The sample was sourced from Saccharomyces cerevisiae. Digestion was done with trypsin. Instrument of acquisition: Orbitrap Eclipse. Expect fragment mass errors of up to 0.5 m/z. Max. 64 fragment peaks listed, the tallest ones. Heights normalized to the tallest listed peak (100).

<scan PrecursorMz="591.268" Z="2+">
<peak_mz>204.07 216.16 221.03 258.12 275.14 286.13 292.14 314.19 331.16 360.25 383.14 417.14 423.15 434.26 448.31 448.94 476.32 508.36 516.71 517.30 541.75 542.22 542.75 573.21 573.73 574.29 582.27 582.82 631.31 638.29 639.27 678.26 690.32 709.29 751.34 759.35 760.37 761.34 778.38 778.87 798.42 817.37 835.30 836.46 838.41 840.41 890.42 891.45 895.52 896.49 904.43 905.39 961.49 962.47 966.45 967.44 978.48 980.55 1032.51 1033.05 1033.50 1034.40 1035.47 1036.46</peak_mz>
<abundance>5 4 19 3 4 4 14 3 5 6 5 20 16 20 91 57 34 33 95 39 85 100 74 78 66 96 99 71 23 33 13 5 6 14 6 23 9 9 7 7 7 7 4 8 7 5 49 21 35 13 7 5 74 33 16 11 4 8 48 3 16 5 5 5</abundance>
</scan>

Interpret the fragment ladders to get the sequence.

Precursor: m/z 591.268; charge: 2+; neutral mass: 1180.521 Da.

Take water plus a proton (19.018) as the start and read the y series from the C-terminus:
y2 221.03: +202.01 = perhaps A + M, or C + V, or D + S, or T + T (order unknown)
y3 292.14: +71.11 = A
y4 423.15: +131.01 = M
y6 638.29: +215.14 = perhaps K/Q + S, or N + T (order unknown)
y7 709.29: +71.00 = A
y8 838.41: +129.12 = E
y9 966.45: +128.04 = K/Q
Intact peptide (MH+) less the final y ion: 215.08 = perhaps K/Q + S, or N + T (order unknown)

Starting from a proton (1.007), the b series reads from the N-terminus:
b2 216.16: +215.15 = perhaps K/Q + S, or N + T (order unknown)
b ion 631.31: +415.15 = an unassigned stretch
b ion 759.35: +128.04 = K/Q
b ion 890.42: +131.07 = M
b ion 961.49: +71.07 = A
b ion 1032.51: +71.02 = A
Between the last b ion and the whole peptide (MH+ - H2O): 131.01 = M

From b 631.31, y 638.29 and the neutral mass: 87.06 = S

Together the steps give [gap 215.15](K/Q)EAS(K/Q)MAAM, with each open stretch written as its mass.

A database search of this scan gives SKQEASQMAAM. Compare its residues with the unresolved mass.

SK accounts for the 215.15 gap (calc. 215.127).
Peptide mass: 1180.522 Da (calculated).

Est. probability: 99%
Explained peaks:
221.03 y2+
292.14 y3+
423.15 y4+
638.29 y6+
709.29 y7+
838.41 y8+
966.45 y9+
216.16 b2+
631.31 b6+
759.35 b7+
890.42 b8+
961.49 b9+
1032.51 b10+
204.07 y2-NH3+
275.14 y3-NH3+
582.27 p-H2O++
639.27 y6+ M+1
760.37 b7+ M+1
891.45 b8+ M+1
962.47 b9+ M+1
967.44 y9+ M+1